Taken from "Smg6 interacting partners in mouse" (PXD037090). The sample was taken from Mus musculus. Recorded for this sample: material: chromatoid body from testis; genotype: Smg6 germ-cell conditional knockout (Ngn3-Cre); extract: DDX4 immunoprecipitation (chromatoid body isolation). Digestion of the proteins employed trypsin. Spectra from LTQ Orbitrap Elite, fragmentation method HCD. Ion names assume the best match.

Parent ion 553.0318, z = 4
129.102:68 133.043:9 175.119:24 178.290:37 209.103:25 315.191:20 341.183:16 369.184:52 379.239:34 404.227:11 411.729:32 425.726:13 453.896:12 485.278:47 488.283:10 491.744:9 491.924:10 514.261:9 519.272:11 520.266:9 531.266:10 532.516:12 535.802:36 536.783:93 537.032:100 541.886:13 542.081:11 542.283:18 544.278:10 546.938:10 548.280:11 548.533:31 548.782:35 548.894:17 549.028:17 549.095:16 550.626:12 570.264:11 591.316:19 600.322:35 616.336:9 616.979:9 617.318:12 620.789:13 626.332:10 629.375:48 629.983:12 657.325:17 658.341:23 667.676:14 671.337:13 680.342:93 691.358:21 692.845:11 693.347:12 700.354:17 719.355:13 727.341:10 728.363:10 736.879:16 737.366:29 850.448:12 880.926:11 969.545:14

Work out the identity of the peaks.
mz,ion
175.12,y1+ +R
404.23,y4+ +GTA
629.38,y6+ +PK
315.19,y6++
379.24,y7++ +K
969.55,y9+ +PD
485.28,y9++
535.80,y10++ +T
600.32,y11++ +E
680.34,y12++ +C(cam)
453.90,y12+++
736.88,y13++ +I
629.98,y17+++
667.68,y18+++ +L
691.36,y19+++ +A
209.10,b2+ +HA
737.37,b7+
369.18,b7++
850.45,b8+ +I
425.73,b8++
570.26,b10++ +C(cam)E
620.79,b11++ +T
591.32,y11-H2O++
671.34,y12-H2O++
728.36,y13-NH3++
548.28,b5-NH3+
719.36,b7-H2O+
548.53,precursor-H2O++++
548.78,precursor-NH3++++
341.18,int PDK
133.04,imm(C(cam))
549.03,precursor-NH3++++ isotope

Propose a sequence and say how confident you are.
HALKN(deam)GDIC(cam)ETPDKPKGTAR
Probability correct: 95%

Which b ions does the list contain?
b2, b7, b8, b10 and b11.

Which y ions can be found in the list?
y1, y4, y6, y7, y9, y10, y11, y12, y13, y17, y18 and y19.

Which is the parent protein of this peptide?
Survival motor neuron protein (Smn1, P97801), residues 49 to 68; the same sequence is also encoded elsewhere (other genes: 1).